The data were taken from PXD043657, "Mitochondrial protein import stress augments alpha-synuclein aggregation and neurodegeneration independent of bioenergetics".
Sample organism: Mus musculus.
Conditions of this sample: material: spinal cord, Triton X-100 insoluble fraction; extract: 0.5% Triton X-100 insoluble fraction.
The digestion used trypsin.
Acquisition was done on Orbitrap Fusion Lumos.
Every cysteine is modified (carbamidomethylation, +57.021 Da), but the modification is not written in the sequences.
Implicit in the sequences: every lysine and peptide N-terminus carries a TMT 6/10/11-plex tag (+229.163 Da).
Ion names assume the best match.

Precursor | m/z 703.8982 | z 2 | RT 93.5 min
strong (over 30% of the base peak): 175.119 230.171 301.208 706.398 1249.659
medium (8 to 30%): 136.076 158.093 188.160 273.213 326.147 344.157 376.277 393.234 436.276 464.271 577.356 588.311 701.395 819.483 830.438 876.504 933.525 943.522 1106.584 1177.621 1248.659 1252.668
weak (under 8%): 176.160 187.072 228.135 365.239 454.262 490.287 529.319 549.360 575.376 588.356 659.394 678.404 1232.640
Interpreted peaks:
175.119 → y1
588.311 → y6
701.395 → y7
830.438 → y8
943.522 → y9
1106.584 → y10
301.208 → b1
464.271 → b2
577.356 → b3
706.398 → b4
819.483 → b5
876.504 → b6
933.525 → b7
158.093 → y1-NH3
344.157 → y3-NH3
273.213 → a1
436.276 → a2
549.360 → a3
678.404 → a4
187.072 → internal-GE
228.135 → internal-LGG
136.076 → imm(Y)
230.171 → whole tag
Proposed peptide: AYLELGGLGER
Conf.: about even
Other candidates: AYIELGGLGER (about even)
The sequence fits with Ile and with Leu.